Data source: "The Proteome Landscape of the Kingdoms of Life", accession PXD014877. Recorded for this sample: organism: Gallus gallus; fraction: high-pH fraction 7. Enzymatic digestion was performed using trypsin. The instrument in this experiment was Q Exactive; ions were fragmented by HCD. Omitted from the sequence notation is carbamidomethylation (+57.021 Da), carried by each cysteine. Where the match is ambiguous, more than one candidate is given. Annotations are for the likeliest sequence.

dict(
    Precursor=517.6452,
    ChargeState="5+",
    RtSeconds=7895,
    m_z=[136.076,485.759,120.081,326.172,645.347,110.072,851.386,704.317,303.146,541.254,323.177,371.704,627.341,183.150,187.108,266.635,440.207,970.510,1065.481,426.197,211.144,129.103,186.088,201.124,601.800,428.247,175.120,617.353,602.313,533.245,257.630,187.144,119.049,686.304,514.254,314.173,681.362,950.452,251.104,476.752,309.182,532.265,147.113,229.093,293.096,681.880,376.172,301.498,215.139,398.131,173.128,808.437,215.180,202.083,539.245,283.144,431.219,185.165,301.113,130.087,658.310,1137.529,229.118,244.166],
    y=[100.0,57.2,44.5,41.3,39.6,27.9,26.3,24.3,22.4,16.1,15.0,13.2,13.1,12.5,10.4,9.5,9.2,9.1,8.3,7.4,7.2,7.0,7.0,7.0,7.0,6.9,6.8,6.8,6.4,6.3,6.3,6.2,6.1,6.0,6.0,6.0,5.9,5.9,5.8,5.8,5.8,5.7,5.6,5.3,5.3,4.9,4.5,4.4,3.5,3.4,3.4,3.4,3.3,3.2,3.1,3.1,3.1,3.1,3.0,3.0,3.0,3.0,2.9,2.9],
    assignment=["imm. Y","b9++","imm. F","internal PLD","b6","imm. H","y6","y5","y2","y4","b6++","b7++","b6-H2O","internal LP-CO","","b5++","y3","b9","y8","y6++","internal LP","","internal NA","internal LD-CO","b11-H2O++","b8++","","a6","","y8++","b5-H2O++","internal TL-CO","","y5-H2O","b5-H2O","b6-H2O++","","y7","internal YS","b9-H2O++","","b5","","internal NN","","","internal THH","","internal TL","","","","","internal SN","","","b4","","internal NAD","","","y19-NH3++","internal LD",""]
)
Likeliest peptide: HVGHTLPLDYSNNADVFYTHHF, probability 99%
Modified residues: none | Molecular formula: C119H162N32O34 | Monoisotopic mass: 2583.1931 Da | Precursor mass error: -1.4 ppm | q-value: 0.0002 | Source protein: N-acetyl-D-glucosamine kinase (LOC107051359, A0A8V0Z0D1) | Observed mass: 2583.190 Da